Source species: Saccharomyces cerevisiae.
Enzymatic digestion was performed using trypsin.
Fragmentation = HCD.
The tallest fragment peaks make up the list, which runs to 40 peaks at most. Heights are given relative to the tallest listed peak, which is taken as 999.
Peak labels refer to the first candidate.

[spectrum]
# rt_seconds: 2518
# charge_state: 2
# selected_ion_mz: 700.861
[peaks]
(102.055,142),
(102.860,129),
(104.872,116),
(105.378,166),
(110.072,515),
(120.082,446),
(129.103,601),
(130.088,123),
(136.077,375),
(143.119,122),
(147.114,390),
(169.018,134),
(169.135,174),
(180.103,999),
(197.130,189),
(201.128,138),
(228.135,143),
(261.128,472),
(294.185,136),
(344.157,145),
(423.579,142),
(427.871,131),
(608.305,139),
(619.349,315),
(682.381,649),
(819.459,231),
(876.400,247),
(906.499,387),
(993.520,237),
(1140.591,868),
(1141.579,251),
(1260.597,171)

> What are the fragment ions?
147.114 is y1 +K | 619.349 is y6 | 819.459 is y8 +SL | 906.499 is y9 +S | 993.520 is y10 +S | 1140.591 is y11 +F | 261.128 is b2 +LM[+15.9949] | 129.103 is y1-H2O | 130.088 is y1-NH3 | 197.130 is b2-CH4SO | 120.082 is imm(F)

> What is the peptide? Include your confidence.
LM[+15.9949]FSSSLSSQGIK (prob. 99%)

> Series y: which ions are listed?
y1, y6, y8, y9, y10 and y11.

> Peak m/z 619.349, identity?
Peak m/z 619.349 -> y6: the last 6 residues (SSQGIK), charge 1+.

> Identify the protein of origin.
Cytochrome c oxidase assembly protein COX18, mitochondrial (COX18, P53239), residues 240 to 252.

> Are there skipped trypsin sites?
Count: 0.